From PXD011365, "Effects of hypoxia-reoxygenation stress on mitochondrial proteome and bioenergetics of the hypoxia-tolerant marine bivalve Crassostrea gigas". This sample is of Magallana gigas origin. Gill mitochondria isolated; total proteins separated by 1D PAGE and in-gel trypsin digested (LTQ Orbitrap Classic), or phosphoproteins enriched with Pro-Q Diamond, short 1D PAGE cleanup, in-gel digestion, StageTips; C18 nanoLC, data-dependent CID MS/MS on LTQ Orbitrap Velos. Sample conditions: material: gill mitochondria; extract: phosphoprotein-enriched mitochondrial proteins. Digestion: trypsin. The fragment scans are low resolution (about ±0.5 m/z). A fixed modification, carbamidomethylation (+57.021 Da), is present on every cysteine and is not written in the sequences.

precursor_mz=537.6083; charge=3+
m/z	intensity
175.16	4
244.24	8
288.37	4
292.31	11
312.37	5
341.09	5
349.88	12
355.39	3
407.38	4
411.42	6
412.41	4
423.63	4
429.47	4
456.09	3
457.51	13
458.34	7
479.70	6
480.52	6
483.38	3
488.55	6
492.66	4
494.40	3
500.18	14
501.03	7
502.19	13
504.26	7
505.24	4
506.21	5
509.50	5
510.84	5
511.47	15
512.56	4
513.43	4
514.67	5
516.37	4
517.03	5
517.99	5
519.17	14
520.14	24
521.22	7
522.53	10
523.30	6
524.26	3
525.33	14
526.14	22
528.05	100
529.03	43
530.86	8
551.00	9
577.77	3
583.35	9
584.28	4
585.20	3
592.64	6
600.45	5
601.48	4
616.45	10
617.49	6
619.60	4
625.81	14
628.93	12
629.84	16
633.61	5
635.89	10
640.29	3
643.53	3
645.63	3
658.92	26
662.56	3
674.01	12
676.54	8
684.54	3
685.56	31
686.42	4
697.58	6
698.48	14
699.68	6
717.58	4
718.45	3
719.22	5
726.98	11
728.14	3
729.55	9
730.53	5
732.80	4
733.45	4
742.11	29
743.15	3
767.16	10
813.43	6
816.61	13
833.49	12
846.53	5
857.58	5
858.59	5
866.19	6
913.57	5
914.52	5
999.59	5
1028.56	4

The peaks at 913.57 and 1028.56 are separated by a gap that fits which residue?
The residue mass of aspartate (D) is 115.03, which matches the gap of 114.99.

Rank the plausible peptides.
KLLGVGETDDGDVHR
Probability: 99%

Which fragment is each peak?
| m/z | ion |
|---|---|
| 175.16 | y1 |
| 292.31 | y5++ |
| 312.37 | y2 |
| 355.39 | b3 |
| 411.42 | y3 |
| 457.51 | b9++ or y13+++ |
| 511.47 | b5 |
| 512.56 | b5 M+1 |
| 522.53 | y9++ |
| 526.14 | y4 |
| 551.00 | y10++ |
| 583.35 | y5 |
| 584.28 | y5 M+1 |
| 628.93 | y12++ |
| 685.56 | y13++ |
| 697.58 | b7 |
| 698.48 | y6 |
| 742.11 | y14++ |
| 813.43 | y7 |
| 913.57 | b9 |
| 1028.56 | b10 |

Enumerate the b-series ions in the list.
b3, b5, b7, b9 and b10.

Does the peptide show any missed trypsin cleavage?
n = 1; after K1.

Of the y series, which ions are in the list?
y1, y2, y3, y4, y5, y6, y7, y9, y10, y12, y13 and y14.